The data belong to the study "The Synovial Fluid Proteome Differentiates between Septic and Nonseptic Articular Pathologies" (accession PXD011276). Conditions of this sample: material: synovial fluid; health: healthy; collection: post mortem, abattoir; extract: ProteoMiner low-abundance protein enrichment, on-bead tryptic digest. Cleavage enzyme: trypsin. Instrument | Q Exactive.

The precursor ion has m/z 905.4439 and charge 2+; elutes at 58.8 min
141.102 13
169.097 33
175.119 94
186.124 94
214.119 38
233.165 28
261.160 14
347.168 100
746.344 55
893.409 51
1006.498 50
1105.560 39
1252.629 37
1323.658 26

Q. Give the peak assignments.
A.
347.168 → y3
186.124 → a2
175.119 → y1
746.344 → y7
893.409 → y8
1006.498 → y9
1105.560 → y10
214.119 → b2
1252.629 → y11
233.165 → internal IF-CO
1323.658 → y12
261.160 → internal IF

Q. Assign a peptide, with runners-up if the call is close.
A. NVDGTAFVIFGVQDGDR (0.99)

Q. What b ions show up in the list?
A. b2.

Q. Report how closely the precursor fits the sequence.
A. Theoretical m/z 905.4419; mass error +2.2 ppm.

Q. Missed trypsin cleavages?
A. No missed sites.

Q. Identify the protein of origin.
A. Complement C3 (C3, A0A9L0RG95), residues 337 to 353.